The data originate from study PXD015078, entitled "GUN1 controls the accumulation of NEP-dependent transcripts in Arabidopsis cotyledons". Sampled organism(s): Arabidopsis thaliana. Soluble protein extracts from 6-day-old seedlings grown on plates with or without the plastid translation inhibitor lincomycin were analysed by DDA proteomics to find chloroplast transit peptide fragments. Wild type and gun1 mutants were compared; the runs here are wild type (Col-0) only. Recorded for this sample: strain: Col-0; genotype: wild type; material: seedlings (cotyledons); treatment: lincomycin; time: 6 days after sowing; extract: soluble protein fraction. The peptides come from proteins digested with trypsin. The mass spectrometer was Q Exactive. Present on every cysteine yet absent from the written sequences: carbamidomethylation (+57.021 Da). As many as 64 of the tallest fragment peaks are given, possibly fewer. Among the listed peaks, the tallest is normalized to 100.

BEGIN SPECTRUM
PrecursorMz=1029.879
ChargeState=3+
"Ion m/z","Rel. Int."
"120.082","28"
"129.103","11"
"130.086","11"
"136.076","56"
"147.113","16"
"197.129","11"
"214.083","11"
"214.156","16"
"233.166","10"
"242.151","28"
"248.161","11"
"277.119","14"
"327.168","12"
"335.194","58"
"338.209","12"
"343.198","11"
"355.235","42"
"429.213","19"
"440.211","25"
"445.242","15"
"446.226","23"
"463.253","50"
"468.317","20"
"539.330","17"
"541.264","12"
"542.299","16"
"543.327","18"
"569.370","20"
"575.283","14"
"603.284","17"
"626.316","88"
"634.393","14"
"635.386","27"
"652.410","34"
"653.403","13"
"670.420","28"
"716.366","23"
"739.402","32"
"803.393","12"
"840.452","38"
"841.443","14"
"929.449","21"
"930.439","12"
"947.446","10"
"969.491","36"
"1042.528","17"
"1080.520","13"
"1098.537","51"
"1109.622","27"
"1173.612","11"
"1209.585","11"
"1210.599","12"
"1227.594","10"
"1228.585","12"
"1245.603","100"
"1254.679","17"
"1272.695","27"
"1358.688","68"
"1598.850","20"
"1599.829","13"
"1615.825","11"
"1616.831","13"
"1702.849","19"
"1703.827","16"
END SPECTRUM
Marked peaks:
147.11,y1 +K
248.16,y2 +T
335.19,y3 +S
463.25,y4 +Q
626.32,y5 +Y
739.40,y6 +L
840.45,y7 +T
969.49,y8 +E
1098.54,y9 +E
1245.60,y10 +F
1358.69,y11 +L
1615.83,y14 +GSI
1702.85,y15 +S
242.15,b2 +QL
355.24,b3 +L
468.32,b4 +L
569.37,b5 +T
670.42,b6 +T
1109.62,b11
1272.70,b12 +Y
129.10,y1-H2O
130.09,y1-NH3
445.24,y4-H2O
446.23,y4-NH3
1080.52,y9-H2O
541.26,y9-NH3^2+
1227.59,y10-H2O
1228.59,y10-NH3
338.21,b3-NH3
652.41,b6-H2O
1254.68,b12-H2O
1598.85,b16-H2O
1599.83,b16-NH3
214.16,a2
277.12,int FE
120.08,immonium F
136.08,immonium Y
1616.83,y14 isotope
Call: QLLLTTPGLGDYISGSILFEETLYQSTK (prob. 99%)
Formula: C141H223N31O46; Monoisotopic mass: 3086.6063 Da; Share of listed intensity explained: 74%; Backbone bonds with an ion: 20 of 27; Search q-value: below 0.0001; Precursor neutral mass: 3086.615 Da; Residues whose order the peaks leave open: Q1-L2, P7-D11, G15-I17